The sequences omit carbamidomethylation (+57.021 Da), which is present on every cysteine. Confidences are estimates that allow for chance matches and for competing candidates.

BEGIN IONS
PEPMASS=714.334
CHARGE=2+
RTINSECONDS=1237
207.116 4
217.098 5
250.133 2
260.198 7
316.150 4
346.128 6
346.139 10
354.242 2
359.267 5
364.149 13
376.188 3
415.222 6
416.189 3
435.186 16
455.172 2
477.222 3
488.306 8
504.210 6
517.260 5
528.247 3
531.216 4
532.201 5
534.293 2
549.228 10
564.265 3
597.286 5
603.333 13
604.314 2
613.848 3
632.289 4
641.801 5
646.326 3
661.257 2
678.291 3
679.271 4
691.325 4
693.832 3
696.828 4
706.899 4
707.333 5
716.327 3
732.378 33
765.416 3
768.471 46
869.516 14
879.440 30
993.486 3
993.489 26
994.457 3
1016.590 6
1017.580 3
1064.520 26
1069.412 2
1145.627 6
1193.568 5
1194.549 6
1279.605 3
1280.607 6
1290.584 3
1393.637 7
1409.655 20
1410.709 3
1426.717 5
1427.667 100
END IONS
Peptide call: FSEANFEDEVLK
Certainty: very strong, 99%
Mods: none; Molecular formula: C64H94N14O23; Calculated monoisotopic mass: 1426.6616 Da; Intensity explained: 61%; Bond coverage: 10 of 11; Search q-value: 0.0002; Cleavage: one end was not made by the enzyme
Fragment assignments: 260.198 y2, 359.267 y3, 488.306 y4, 603.333 y5, 732.378 y6, 879.440 y7, 993.489 y8, 1064.520 y9, 1193.568 y10, 597.286 y10^2, 1280.607 y11, 364.149 b3, 435.186 b4, 549.228 b5, 1069.412 b9, 632.289 y11-NH3^2, 217.098 b2-H2O, 346.139 b3-H2O, 531.216 b5-H2O, 532.201 b5-NH3, 678.291 b6-H2O, 679.271 b6-NH3, 207.116 a2, 1427.667 precursor

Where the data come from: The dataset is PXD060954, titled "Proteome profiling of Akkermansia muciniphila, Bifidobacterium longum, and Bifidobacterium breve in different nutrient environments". Sample species: Akkermansia muciniphila ATCC BAA-835. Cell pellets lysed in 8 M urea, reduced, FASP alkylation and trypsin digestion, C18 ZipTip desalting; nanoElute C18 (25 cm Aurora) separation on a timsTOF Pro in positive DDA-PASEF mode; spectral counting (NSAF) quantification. Recorded for this sample: strain: ATCC BAA-835; treatment: monoculture; medium: BHI base medium; material: cell pellet; time: 24 h. The peptides result from digestion with trypsin. Mass spectrometer: timsTOF Pro.